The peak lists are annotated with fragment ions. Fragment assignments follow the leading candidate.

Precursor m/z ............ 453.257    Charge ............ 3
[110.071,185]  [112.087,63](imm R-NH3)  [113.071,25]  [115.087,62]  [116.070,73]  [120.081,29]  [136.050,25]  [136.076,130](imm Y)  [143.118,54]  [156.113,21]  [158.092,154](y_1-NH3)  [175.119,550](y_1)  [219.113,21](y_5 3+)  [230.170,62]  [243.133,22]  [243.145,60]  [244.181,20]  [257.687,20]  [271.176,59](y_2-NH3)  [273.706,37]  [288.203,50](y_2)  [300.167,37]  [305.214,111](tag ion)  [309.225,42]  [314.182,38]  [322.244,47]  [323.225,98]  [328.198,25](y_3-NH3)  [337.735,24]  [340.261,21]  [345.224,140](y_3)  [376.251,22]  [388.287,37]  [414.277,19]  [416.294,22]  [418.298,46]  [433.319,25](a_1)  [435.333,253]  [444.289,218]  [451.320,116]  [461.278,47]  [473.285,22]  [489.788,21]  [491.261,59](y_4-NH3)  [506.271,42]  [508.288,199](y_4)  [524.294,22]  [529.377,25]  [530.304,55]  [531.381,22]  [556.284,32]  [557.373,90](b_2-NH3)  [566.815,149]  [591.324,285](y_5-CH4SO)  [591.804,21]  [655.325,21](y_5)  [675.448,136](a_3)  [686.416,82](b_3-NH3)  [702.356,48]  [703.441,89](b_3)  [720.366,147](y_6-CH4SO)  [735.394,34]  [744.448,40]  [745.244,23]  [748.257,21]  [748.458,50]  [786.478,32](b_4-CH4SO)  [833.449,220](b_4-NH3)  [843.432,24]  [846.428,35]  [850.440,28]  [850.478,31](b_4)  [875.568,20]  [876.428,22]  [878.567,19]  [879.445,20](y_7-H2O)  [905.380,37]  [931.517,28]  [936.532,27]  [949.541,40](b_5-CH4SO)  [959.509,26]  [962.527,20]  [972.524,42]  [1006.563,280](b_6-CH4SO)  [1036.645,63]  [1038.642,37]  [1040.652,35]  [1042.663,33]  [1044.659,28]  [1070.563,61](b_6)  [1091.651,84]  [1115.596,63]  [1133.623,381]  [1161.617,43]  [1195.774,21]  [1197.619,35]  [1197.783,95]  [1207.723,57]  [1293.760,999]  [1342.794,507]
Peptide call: (+304.21)-RLEM(+15.99)YGIR
Estimated confidence: firm
Mods: a TMTpro tag on the N-terminus and oxidation on M4
Explained intensity: 37%
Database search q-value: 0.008
Protein: FERM, ARHGEF and pleckstrin domain-containing protein 1 (Farp1, F8VPU2)
Observed mass: 1356.749 Da
Order not shown by the fragments: R1-E3

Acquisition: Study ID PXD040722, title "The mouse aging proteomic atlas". This sample is of Mus musculus origin. The sample: strain: C57BL/6J; genotype: wild type; mixed in run: ages 6, 15, 24 and 30 months. Proteolytic enzyme: trypsin. MS instrument: Orbitrap Fusion Lumos.